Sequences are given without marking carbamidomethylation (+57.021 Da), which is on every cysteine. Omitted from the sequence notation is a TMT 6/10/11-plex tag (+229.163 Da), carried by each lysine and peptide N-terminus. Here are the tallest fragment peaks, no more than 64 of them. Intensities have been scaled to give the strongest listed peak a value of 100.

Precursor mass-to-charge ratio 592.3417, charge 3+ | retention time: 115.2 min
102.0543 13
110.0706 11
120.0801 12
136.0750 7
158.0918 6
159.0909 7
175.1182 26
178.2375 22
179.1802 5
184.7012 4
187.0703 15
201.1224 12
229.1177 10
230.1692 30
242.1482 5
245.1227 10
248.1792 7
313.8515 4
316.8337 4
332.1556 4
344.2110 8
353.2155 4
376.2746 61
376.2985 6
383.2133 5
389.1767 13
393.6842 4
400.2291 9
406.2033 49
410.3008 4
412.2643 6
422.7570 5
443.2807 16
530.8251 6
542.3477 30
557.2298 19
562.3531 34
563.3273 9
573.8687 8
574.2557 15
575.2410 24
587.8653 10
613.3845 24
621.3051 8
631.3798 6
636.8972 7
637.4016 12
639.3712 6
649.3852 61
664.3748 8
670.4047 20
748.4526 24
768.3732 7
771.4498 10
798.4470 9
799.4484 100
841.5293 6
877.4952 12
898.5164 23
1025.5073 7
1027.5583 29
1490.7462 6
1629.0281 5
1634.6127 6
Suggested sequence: NVVAGEVEVSWK
Est. probability: 99%
PTMs: only the fixed ones
Monoisotopic mass: 1774.0031 Da
Precursor mass error: +0.1 ppm
Share of listed intensity explained: 57%
Bond coverage: 11 of 11
Taxon: Felis catus
Marked peaks: 102.05 imm E, 159.09 imm W, 187.07 int(GE), 201.12 int(EV-CO), 229.12 int(EV), 230.17 intact tag, 344.21 b1, 376.27 y1, 443.28 b2, 542.35 b3, 562.35 y2, 613.38 b4, 631.38 y3-H2O, 649.39 y3, 670.40 b5, 748.45 y4, 771.45 a6, 799.45 b6, 877.50 y5, 898.52 b7, 1027.56 b8

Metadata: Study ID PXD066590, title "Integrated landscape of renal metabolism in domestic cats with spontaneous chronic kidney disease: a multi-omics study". The material is from Felis catus. Recorded for this sample: material: kidney cortex. The proteins were cleaved with trypsin. The instrument was Orbitrap Fusion Lumos.